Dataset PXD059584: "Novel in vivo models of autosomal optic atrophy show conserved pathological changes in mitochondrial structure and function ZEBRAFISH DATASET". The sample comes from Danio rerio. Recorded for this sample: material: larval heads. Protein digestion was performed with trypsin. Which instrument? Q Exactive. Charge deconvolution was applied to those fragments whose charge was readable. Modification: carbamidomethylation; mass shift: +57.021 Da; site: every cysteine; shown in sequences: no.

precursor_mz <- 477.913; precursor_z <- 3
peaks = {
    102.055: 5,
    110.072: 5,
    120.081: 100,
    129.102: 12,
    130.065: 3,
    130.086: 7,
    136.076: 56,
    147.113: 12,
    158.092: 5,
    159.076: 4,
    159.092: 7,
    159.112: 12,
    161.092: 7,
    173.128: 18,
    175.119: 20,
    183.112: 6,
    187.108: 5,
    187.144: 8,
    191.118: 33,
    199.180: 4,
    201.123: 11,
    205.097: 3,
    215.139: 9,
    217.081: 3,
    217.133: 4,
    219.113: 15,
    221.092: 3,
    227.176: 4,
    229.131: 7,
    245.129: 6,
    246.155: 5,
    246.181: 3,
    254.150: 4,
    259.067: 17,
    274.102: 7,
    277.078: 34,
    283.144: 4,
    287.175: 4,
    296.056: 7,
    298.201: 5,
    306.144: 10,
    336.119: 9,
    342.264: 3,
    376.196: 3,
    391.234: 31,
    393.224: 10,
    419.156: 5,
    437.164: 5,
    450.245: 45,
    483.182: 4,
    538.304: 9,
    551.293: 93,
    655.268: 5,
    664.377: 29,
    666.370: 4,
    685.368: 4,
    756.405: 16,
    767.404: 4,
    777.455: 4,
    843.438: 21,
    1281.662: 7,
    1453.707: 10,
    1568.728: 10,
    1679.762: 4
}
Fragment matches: 175.119 y1 | 246.155 y2 | 393.224 y3 | 450.245 y4 | 551.293 y5 | 664.377 y6 | 777.455 y7 | 219.113 b2 | 655.268 b6 | 158.092 y1-NH3 | 229.131 y2-NH3 | 376.196 y3-NH3 | 191.118 a2 | 159.076 int(TG) | 187.144 int(TL-CO) | 199.180 int(LI-CO) | 205.097 int(GF) | 215.139 int(TL) | 217.081 int(DT) | 221.092 int(YG) | 227.176 int(LI) | 274.102 int(GDT) | 306.144 int(TGF) | 336.119 int(YGD) | 437.164 int(YGDT) | 120.081 immonium F | 136.076 immonium Y
Best candidate: AFYGDTLITGFAR (confident)
Elemental formula: C67H98N16O19; Share of listed intensity explained: 60%; Backbone bonds with an ion: 8 of 12; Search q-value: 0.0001; Source protein: Methylcrotonoyl-CoA carboxylase beta chain, mitochondrial (mccc2, Q6NWI5); Protein positions: 352-364; Species: Danio rerio; Measured neutral mass: 1430.717 Da; Residues whose order the peaks leave open: A1-F2, Y3-T6